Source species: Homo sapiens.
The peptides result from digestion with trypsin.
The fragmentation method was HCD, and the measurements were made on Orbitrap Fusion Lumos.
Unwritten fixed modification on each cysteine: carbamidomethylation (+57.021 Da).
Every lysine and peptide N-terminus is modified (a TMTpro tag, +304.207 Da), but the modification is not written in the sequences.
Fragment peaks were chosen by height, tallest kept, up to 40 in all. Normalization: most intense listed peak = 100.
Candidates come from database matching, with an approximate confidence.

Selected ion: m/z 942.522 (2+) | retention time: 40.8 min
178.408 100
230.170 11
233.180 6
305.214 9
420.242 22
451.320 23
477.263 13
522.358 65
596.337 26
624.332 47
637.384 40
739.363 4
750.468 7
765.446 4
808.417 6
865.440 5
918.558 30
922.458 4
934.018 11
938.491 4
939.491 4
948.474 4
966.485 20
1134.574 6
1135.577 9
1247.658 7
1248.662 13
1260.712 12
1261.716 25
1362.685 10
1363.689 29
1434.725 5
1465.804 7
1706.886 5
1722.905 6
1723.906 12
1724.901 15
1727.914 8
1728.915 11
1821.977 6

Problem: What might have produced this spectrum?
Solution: DGFPSGTPALN[Deamidated]AK
How sure: 0.99
Competing matches: none in contention

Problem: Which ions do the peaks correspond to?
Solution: y(1) +K 451.320 | y(2) +A 522.358 | y(3) +N[Deamidated] 637.384 | y(4) +L 750.468 | y(6) +PA 918.558 | y(10) 1260.712 | b(1) +D 420.242 | b(2) +G 477.263 | b(3) +F 624.332 | b(5) +PS 808.417 | b(6) +G 865.440 | b(7) +T 966.485 | b(9) +PA 1134.574 | b(10) +L 1247.658 | b(11) +N[Deamidated] 1362.685 | b(7)-H2O 948.474 | a(3) 596.337 | a(7) 938.491 | whole tag 305.214 | a(7) M+1 939.491

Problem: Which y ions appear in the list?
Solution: y1, y2, y3, y4, y6 and y10.

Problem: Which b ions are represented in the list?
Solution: b1, b2, b3, b5, b6, b7, b9, b10 and b11.

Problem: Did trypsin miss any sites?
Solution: No missed cleavages.